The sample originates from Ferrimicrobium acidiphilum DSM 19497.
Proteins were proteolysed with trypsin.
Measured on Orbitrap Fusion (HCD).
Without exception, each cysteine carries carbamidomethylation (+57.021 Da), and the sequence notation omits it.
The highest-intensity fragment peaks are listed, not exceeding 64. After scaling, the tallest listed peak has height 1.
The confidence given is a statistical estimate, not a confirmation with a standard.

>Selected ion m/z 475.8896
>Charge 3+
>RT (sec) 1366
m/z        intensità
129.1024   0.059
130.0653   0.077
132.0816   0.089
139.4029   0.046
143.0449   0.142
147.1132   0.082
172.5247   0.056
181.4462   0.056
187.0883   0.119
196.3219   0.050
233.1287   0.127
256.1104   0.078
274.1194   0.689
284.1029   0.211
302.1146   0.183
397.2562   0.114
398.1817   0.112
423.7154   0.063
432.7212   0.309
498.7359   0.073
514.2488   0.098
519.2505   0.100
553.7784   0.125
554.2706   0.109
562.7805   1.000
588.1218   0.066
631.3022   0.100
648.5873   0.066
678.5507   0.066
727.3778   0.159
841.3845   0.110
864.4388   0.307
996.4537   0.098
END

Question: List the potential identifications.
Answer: DWPYHQSDLHK
Estimated confidence: almost certain, 99%
Alternative assignments: nothing close

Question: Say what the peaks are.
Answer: 129.1024 -> y1-H2O, 147.1132 -> y1, 274.1194 -> a2, 284.1029 -> b2-H2O, 302.1146 -> b2, 397.2562 -> y3, 398.1817 -> int(PYH), 423.7154 -> y7-H2O(2+), 432.7212 -> y7(2+), 514.2488 -> y8(2+), 553.7784 -> y9-H2O(2+), 554.2706 -> y9-NH3(2+), 562.7805 -> y9(2+), 727.3778 -> y6, 864.4388 -> y7

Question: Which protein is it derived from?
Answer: Adenylosuccinate synthetase (purA, A0A0D8FY96), residues 356 to 366.